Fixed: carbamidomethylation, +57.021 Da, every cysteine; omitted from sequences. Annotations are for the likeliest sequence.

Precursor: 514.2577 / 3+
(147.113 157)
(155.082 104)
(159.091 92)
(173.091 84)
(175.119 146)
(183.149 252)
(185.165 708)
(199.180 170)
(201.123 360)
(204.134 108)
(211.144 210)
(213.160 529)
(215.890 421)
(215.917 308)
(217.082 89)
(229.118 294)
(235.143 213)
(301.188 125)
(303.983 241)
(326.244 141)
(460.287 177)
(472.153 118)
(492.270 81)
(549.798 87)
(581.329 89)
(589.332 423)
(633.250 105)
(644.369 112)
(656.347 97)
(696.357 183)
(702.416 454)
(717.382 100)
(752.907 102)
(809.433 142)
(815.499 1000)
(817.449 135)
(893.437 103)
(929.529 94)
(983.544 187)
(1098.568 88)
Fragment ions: 147.113 [y1 +K]; 204.134 [y2 +G]; 581.329 [y5 +TYL]; 696.357 [y6 +D]; 809.433 [y7 +L]; 633.250 [b6]
Putative peptide: DM[Oxidation]LEAGVLDTYLGK
Match confidence: 90%
Elemental formula: C67H109N15O24S | Intensity explained: 9% | Cleavages seen: 6 of 13 | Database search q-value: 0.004 | Neutral mass: 1539.751 Da | Order taken from the database: D1-G6, T10-L12

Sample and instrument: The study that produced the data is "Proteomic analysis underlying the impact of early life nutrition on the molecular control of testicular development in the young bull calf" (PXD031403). The sample was prepared from Bos taurus. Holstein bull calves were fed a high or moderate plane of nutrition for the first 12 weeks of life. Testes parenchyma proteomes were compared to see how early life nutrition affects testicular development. Recorded for this sample: material: testes parenchyma. Proteins were cut into peptides with trypsin. Fragmentation was carried out by HCD, with Q Exactive as the instrument.